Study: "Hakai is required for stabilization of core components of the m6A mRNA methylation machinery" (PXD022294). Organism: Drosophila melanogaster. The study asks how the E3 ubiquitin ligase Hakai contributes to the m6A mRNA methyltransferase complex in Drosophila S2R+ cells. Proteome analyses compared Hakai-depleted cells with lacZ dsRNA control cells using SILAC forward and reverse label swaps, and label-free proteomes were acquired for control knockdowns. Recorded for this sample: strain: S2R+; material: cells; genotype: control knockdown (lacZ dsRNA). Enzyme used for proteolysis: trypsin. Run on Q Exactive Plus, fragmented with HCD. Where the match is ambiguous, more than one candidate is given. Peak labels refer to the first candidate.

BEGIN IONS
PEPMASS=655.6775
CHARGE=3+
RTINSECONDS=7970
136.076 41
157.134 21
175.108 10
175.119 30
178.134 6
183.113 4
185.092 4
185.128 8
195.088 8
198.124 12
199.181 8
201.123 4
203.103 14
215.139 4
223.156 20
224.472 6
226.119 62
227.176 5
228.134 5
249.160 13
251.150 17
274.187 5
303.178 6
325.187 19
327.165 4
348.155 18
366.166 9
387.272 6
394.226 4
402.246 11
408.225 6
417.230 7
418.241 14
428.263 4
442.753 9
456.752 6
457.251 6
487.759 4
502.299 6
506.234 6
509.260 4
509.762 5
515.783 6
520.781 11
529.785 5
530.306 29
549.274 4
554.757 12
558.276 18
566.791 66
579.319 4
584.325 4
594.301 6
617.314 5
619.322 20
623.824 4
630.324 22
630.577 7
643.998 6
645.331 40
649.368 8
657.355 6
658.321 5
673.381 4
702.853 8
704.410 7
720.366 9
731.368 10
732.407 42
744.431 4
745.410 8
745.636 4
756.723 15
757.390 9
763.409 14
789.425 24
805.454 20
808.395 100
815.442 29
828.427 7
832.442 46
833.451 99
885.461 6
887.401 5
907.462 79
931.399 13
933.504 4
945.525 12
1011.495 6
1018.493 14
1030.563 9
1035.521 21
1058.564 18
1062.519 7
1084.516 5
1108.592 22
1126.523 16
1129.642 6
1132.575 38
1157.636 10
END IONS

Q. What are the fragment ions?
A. 136.076 (Y immonium); 175.119 (y1); 198.124 (int(PQ-CO)); 199.181 (int(LL-CO)); 215.139 (int(LT)); 226.119 (int(PQ)); 227.176 (int(LL)); 228.134 (int(QV)); 303.178 (y2); 325.187 (int(PQV)); 327.165 (int(TPQ)); 402.246 (y3); 408.225 (b7-H2O 2+); 417.230 (b7 2+); 456.752 (b8-H2O 2+); 457.251 (b8-H2O 2+ isotope); 506.234 (b4); 509.260 (y8-H2O 2+); 509.762 (y8-H2O 2+ isotope); 520.781 (b9-H2O 2+); 529.785 (b9 2+); 530.306 (y4); 558.276 (y9-NH3 2+); 566.791 (y9 2+); 579.319 (b10 2+); 617.314 (y10 2+); 619.322 (b5); 645.331 (y5); 704.410 (a6); 732.407 (b6); 805.454 (a7); 808.395 (y6); 815.442 (b7-H2O); 833.451 (b7); 907.462 (y7); 1018.493 (y8-NH3); 1030.563 (a9); 1035.521 (y8); 1058.564 (b9); 1129.642 (a10); 1132.575 (y9); 1157.636 (b10)

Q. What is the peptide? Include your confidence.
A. GRYELLTPQVYDQVQR (0.99)
Another precursor seems to contribute: ALDTM[+15.9949]NFDLVR (2+), giving 185.128 (b2); 274.187 (y2); 387.272 (y3); 502.299 (y4); 649.368 (y5); 763.409 (y6); 1011.495 (y8); 1126.523 (y9)